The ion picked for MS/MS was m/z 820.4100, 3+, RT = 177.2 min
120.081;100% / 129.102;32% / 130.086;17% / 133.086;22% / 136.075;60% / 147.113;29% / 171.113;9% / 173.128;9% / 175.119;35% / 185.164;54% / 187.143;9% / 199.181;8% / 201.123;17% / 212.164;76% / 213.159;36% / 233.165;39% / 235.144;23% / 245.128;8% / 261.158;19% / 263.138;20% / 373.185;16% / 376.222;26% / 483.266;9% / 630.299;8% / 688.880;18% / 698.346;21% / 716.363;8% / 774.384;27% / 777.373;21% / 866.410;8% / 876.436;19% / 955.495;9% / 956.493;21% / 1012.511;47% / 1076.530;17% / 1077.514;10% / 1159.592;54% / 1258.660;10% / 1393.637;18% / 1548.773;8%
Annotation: y1 147.113, y4 483.266, y10 955.495, y11 1012.511, y12 1159.592, y13 1258.660, b2 213.159, b3 376.222, y1-H2O 129.102, y1-NH3 130.086, a2 185.164, int TV-CO 173.128, int TV 201.123, int VY-CO 235.144, int VY 263.138, imm(F) 120.081, imm(Y) 136.075
Candidates:
1. LVYVFSQ[+0.9840]DFTVFGGSLSGAHAQK [0.75]
2. LVYVFSQDFTVFGGSLSGAHAQK selected as M+1 [0.10]
Source protein: Propionyl-CoA carboxylase beta chain, mitochondrial (PCCB, P05166)
Residues: 118-140
Species: Homo sapiens

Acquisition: The sample was prepared from Homo sapiens. Sample details: run type: fraction series; strain: HEK293; material: cells; dose: 250 µg peptide; fraction: 06. The peptides come from proteins digested with trypsin. The peptide ions were fragmented by HCD.